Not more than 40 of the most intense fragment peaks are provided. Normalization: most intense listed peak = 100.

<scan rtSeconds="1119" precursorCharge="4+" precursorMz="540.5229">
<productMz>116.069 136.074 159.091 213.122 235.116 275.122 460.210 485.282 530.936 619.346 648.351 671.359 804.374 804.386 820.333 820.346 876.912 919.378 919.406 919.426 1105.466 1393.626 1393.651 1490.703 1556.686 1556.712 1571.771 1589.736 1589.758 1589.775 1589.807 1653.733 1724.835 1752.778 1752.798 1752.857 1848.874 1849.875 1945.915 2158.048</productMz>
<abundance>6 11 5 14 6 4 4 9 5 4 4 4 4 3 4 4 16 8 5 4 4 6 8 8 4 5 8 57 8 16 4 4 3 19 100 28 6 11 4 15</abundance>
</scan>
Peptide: VPHHGFEDWSQIRYPPPP
Match probability: 0.90
Matched intensity: 51%
Bond coverage: 8 of 17
Protein match: TNFAIP3-interacting protein 1 (TNIP1, Q15025)
Organism: Homo sapiens
Order not fixed by the main ion series: V1-E7, S10-R13
Matched peaks:
ion	m/z
b14+	1752.798
b14++	876.912
y2+	213.122
b15+	1849.875
Imm-Y	136.074
int SQIR	485.282
b13+	1589.758
b13-H2O+	1571.771
int PH	235.116
y1+	116.069
Imm-W	159.091
b8+	919.406
b9+	1105.466
b7+	804.374
b8++	460.210
y16-NH3+	1945.915
int HH	275.122
a14+	1724.835

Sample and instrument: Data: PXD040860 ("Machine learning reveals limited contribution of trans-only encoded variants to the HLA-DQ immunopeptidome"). Species: Homo sapiens. Conditions of this sample: run type: fraction series; strain: IHW09061; material: HLA-homozygous B lymphoblastoid cells; medium: RPMI with 15% fetal bovine serum and sodium pyruvate; extract: HLA-DQ-bound peptides (SPVL3 antibody affinity eluate); fraction: RP-HPLC fraction 22. No protease was used to prepare these peptides. Spectra from TripleTOF 5600.